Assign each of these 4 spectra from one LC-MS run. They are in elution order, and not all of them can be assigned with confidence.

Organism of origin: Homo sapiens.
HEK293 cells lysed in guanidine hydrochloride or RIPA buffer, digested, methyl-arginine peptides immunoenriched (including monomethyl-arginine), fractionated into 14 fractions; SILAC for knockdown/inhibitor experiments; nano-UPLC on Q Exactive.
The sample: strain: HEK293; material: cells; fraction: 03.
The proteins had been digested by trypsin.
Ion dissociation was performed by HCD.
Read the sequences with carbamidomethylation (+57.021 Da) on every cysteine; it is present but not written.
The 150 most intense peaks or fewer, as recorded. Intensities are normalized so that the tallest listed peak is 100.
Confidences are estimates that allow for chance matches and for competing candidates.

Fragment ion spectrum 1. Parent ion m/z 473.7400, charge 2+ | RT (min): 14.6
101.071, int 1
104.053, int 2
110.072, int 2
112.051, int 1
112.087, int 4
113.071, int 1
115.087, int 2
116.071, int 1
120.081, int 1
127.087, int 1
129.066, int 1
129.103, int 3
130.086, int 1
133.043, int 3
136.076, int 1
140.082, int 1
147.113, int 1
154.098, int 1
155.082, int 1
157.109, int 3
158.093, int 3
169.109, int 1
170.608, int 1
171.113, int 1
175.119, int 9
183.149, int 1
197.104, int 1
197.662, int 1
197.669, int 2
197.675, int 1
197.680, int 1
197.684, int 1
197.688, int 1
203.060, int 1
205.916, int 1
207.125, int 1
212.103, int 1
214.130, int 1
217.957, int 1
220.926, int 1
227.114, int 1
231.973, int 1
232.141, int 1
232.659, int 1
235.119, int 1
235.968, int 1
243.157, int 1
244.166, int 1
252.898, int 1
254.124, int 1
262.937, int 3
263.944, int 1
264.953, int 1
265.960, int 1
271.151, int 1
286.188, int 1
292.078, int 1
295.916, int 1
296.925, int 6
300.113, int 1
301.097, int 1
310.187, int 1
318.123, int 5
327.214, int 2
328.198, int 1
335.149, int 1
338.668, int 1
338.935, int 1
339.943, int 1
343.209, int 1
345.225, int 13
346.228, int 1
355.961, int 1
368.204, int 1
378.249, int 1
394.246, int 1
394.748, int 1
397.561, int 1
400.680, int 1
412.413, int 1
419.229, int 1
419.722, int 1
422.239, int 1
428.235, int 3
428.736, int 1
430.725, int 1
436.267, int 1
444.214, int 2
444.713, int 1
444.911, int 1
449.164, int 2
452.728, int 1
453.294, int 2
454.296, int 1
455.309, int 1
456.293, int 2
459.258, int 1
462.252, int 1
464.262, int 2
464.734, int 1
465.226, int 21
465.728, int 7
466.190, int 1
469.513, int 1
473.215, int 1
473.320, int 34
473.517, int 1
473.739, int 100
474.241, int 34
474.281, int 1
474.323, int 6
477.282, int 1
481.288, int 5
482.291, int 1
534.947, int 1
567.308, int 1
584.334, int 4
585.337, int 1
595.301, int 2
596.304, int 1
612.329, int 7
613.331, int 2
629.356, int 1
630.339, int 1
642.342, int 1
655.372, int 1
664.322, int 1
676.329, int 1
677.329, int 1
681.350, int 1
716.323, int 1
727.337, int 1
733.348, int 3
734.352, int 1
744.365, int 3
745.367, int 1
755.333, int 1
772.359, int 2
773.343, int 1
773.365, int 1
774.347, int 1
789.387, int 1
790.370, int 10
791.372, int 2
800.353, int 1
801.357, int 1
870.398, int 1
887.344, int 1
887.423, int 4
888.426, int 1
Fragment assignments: y1 +R at 175.119, y2 +C at 335.149, y3 +M at 466.190, y5 +PL at 676.329, y5^2+ at 338.668, y6 +G at 733.348, y7 +G at 790.370, b2 +RG at 214.130, b3 +G at 271.151, b4 +P at 368.204, b5 +L at 481.288, b6 +M at 612.329, b7 +C at 772.359, y1-H2O at 157.109, y1-NH3 at 158.093, y2-NH3 at 318.123, y3-NH3 at 449.164, y6-NH3 at 716.323, y7-NH3 at 773.343, b2-NH3 at 197.104, b3-NH3 at 254.124, b5-NH3 at 464.262, b5-H2O^2+ at 232.141, b6-NH3 at 595.301, b7-NH3 at 755.333, a3 at 243.157, a5 at 453.294, a6 at 584.334, a7 at 744.365, p-H2O^2+ at 464.734, p-NH3^2+ at 465.226, p^2+ at 473.739, internal-GP-CO at 127.087, internal-GP at 155.082, internal-GGP at 212.103, internal-MC at 292.078, imm. M at 104.053, imm. R-NH3 at 112.087, imm. C(cam) at 133.043, a5 13C at 454.296, p-NH3^2+ 13C at 465.728, p^2+ 13C at 474.241, b5 13C at 482.291, a6 13C at 585.337, b6-NH3 13C at 596.304, b6 13C at 613.331, y5 13C at 677.329, y6 13C at 734.352, a7 13C at 745.367, b7 13C at 773.365, y7-NH3 13C at 774.347, y7 13C at 791.372
Top candidate: RGGPLMCR (prob. 0.99)

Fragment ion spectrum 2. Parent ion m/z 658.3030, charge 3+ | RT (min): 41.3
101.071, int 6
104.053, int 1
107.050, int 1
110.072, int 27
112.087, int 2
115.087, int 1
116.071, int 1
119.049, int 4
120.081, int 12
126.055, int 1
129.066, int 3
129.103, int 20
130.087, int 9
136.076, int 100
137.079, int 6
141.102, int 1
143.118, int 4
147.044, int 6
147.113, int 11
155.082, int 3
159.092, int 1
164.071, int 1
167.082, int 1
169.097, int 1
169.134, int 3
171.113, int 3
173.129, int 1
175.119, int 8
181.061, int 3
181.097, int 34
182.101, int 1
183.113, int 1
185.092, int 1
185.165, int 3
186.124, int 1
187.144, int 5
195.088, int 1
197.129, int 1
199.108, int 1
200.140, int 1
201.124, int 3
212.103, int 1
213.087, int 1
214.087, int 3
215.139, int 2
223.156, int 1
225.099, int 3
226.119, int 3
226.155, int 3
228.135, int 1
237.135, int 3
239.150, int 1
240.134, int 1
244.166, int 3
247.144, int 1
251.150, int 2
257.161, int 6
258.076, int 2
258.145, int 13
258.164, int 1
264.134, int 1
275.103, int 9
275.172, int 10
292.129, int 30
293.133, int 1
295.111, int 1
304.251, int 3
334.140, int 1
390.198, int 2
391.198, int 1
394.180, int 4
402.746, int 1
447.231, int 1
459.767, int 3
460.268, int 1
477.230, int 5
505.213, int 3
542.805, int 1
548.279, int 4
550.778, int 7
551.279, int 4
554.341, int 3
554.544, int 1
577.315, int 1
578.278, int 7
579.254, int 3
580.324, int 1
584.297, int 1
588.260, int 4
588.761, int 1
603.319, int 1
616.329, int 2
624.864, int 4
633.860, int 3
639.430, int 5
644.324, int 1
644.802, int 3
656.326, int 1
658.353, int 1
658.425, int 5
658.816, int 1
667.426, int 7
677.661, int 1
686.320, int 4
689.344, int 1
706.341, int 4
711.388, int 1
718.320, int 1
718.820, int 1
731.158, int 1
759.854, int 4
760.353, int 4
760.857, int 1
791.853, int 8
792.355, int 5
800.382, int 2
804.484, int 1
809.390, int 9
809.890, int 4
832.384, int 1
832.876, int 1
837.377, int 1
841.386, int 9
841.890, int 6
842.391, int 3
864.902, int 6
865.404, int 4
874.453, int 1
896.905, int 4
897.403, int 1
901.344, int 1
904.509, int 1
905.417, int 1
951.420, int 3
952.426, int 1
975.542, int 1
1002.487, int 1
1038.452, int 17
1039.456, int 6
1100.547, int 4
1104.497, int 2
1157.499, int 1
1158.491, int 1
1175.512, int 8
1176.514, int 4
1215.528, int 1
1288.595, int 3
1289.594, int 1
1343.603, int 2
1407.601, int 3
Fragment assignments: y1 +K at 147.113, y2 +Q at 275.172, y3 +D at 390.198, y4 +S at 477.230, y5 +T at 578.278, y6 +Q at 706.341, y7 +M at 837.377, y8 +N at 951.420, y9 +S at 1038.452, y10 +H at 1175.512, y10^2+ at 588.260, y11 +L at 1288.595, y11^2+ at 644.802, y12^2+ +M(+15.99) at 718.320, y13^2+ +F at 791.853, y14^2+ +V at 841.386, y15^2+ +Q at 905.417, b2 +YQ at 292.129, y1-H2O at 129.103, y1-NH3 at 130.087, y2-H2O at 257.161, y2-NH3 at 258.145, y10-H2O at 1157.499, y10-H2O^2+ at 579.254, y12-CH4SO^2+ at 686.320, y13-CH4SO^2+ at 759.854, y14-CH4SO^2+ at 809.390, y14-H2O^2+ at 832.384, y15-NH3^2+ at 896.905, b2-NH3 at 275.103, a2 at 264.134, internal-QV-CO at 200.140, internal-LH-CO at 223.156, internal-HS at 225.099, internal-QV at 228.135, internal-VF at 247.144, internal-LH at 251.150, internal-FM(+15.99) at 295.111, internal-VFM(+15.99) at 394.180, imm. Q at 101.071, imm. M at 104.053, imm. H at 110.072, imm. F at 120.081, imm. Y at 136.076, imm. Y 13C at 137.079, y2-H2O 13C at 258.164, b2 13C at 293.133, y3 13C at 391.198, y10^2+ 13C at 588.761, y12^2+ 13C at 718.820, y13-CH4SO^2+ 13C at 760.353, y13-CH4SO^2+ 13C2 at 760.857, y13^2+ 13C at 792.355, y14-CH4SO^2+ 13C at 809.890, y14^2+ 13C at 841.890, y14^2+ 13C2 at 842.391, y15-NH3^2+ 13C at 897.403, y8 13C at 952.426, y9 13C at 1039.456, y10 13C at 1176.514, y11 13C at 1289.594
Top candidate: YQVFM(+15.99)LHSNMQTSDQK (prob. 0.99)

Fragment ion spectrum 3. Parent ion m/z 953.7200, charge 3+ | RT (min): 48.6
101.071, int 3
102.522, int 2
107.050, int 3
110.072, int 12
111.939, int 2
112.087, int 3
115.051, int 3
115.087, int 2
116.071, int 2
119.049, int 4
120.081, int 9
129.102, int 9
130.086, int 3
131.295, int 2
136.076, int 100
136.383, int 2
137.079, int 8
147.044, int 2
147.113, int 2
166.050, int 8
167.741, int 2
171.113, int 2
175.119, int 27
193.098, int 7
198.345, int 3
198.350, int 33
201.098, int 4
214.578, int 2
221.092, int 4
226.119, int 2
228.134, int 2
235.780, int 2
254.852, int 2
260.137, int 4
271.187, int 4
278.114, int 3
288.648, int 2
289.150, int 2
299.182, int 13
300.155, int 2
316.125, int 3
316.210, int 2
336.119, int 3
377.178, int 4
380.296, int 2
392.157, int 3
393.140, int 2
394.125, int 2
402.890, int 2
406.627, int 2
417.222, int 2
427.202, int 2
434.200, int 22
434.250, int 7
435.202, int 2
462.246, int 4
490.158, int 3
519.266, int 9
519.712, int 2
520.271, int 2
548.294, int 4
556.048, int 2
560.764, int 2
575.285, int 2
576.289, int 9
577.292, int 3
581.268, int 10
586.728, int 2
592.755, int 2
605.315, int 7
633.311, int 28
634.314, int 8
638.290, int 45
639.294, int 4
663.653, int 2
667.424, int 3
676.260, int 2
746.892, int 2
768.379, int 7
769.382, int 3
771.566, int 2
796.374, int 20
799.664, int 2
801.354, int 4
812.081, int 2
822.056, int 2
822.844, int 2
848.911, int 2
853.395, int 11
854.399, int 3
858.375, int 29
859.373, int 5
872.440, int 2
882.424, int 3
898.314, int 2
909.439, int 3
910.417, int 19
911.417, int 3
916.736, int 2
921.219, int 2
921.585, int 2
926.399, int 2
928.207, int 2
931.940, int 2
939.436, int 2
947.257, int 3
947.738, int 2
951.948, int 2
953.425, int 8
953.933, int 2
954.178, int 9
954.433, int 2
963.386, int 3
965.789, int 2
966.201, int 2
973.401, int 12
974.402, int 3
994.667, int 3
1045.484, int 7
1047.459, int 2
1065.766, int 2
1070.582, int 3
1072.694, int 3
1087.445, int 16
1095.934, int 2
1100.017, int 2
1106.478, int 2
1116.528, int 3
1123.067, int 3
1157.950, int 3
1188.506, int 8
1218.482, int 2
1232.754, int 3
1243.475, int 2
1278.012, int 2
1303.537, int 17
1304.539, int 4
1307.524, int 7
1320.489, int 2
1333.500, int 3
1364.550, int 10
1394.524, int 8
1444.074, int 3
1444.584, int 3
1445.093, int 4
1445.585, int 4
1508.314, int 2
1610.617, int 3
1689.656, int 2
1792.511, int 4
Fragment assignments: y1 +R at 175.119, y3 +SD at 377.178, y4 +G at 434.200, y5 +F at 581.268, y6 +G at 638.290, y7 +Y at 801.354, y8 +G at 858.375, y9 +D at 973.401, y10 +N at 1087.445, y12 +GY at 1307.524, y13 +G at 1364.550, internal-GG at 115.051, internal-YG-CO at 193.098, internal-YG at 221.092, internal-YN at 278.114, internal-GYD at 336.119, internal-GGYN at 392.157, internal-YND at 393.140, internal-YDD at 394.125, imm. R-NH3 at 112.087, imm. F at 120.081, imm. Y at 136.076, imm. Y 13C at 137.079, y4 13C at 435.202, y6 13C at 639.294, y8 13C at 859.373, y9 13C at 974.402
Top candidate: (+43.01)-RGAYGGGYGGYDDYGGYNDGYGFGSDR (prob. 0.90)

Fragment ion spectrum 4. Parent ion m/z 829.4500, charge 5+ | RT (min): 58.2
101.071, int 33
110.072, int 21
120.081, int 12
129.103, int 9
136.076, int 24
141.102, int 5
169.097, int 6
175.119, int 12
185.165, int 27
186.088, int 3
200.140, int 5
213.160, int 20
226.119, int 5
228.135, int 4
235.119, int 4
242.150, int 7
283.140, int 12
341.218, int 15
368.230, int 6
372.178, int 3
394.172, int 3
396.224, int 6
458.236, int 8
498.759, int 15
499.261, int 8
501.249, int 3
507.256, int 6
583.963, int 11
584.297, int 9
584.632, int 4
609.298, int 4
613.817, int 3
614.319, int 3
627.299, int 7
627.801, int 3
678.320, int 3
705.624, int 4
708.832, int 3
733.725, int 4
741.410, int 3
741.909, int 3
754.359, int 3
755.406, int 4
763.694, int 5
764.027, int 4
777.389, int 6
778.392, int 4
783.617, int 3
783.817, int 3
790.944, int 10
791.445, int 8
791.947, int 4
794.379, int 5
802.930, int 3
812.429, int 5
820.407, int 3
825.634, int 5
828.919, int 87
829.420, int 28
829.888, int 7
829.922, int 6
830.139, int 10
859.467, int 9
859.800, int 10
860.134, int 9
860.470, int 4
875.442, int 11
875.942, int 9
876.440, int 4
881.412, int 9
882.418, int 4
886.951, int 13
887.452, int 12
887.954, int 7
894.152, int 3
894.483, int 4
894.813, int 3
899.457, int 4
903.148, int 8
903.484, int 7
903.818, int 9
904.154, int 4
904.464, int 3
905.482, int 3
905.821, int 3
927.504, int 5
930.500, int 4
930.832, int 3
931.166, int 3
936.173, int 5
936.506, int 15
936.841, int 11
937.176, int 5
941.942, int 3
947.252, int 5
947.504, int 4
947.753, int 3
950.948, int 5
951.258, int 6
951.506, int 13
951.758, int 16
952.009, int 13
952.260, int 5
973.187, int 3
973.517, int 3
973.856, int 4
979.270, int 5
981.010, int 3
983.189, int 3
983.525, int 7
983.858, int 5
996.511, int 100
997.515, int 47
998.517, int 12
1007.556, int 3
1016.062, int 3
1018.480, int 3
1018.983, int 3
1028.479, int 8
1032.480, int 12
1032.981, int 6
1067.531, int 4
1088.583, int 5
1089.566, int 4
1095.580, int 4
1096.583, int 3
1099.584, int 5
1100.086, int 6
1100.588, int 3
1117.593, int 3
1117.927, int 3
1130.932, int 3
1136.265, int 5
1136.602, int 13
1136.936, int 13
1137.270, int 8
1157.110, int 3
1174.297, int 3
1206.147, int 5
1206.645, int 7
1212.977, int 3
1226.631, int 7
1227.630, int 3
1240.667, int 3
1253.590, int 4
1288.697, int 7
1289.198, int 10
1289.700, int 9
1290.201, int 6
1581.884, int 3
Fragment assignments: y1 +R at 175.119, y4 +PAD at 458.236, y7 +PSI at 755.406, y8 +G at 812.429, y9 +S at 899.457, y10 +P at 996.511, y10^2+ at 498.759, y11 +V at 1095.580, y17^2+ at 886.951, y21^2+ at 1099.584, y25^2+ at 1288.697, y25^3+ at 859.467, y28^3+ +PHH at 983.189, y33^3+ at 1136.265, b2 +VL at 213.160, b3 +Q at 341.218, a2 at 185.165, internal-PAN at 283.140, internal-PHH at 372.178, internal-PANL at 396.224, internal-PTEVNH at 678.320, imm. Q at 101.071, imm. H at 110.072, y10^2+ 13C at 499.261, y25^3+ 13C at 859.800, y25^3+ 13C2 at 860.134, y25^3+ 13C3 at 860.470, y17^2+ 13C at 887.452, y17^2+ 13C2 at 887.954, y28^3+ 13C at 983.525, y28^3+ 13C2 at 983.858, y10 13C at 997.515, y10 13C2 at 998.517, y11 13C at 1096.583, y21^2+ 13C at 1100.086, y21^2+ 13C2 at 1100.588, y33^3+ 13C at 1136.602, y33^3+ 13C2 at 1136.936, y33^3+ 13C3 at 1137.270, y25^2+ 13C at 1289.198, y25^2+ 13C2 at 1289.700, y25^2+ 13C3 at 1290.201
Top candidate: VLQPANLGSTLTPHHPPALPSKLPTEVNHVPSGPSIPADR as its M+1 isotope (prob. 0.55); VLQPAN(+0.98)LGSTLTPHHPPALPSKLPTEVNHVPSGPSIPADR (prob. 0.30)